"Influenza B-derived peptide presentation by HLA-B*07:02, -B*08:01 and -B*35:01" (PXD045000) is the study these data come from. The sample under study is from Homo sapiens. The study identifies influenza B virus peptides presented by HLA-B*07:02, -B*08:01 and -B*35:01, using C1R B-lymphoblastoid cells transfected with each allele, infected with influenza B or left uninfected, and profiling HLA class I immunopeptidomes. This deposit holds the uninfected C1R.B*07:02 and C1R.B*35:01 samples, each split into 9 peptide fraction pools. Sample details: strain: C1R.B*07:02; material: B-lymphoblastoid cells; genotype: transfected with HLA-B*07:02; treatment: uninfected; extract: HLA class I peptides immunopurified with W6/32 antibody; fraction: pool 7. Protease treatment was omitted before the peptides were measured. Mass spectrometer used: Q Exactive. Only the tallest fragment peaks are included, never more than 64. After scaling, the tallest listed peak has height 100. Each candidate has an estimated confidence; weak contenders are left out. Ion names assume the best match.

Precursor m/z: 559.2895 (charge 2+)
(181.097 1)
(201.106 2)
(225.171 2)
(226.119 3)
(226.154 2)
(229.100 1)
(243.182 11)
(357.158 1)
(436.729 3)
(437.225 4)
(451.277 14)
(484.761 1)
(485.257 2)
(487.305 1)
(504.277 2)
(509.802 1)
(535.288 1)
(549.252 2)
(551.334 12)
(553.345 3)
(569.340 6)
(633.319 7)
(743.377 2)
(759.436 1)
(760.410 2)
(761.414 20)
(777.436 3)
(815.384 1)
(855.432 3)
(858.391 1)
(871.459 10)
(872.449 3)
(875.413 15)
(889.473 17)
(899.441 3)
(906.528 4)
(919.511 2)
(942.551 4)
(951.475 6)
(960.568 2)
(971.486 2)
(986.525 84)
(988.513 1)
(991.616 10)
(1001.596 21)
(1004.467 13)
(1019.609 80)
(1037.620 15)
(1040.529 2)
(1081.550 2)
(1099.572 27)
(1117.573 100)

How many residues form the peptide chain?
Residues: 9.

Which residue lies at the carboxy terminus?
It is leucine or isoleucine (L/I).

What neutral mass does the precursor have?
Computed: 1116.564 Da. Method: (m/z − 1.00728) × 2.

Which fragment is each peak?
y4: 504.277
y5 +E: 633.319
y6 +K: 761.414
y7 +Q: 889.473
y8 +P: 986.525
b2 +MP: 229.100
b3 +Q: 357.158
b4 +K: 485.257
b7 +ERE: 899.441
y7-H2O: 871.459
y7-NH3: 872.449
y7-NH3²⁺: 436.729
y8-H2O²⁺: 484.761
a2: 201.106

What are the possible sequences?
MPQKERESI (99%)

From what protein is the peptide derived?
Eukaryotic initiation factor 4A-III (EIF4A3, P38919), residues 311 to 319.

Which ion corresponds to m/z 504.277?
That peak, m/z 504.277, is y4: the last 4 residues (RESI), charge 1+.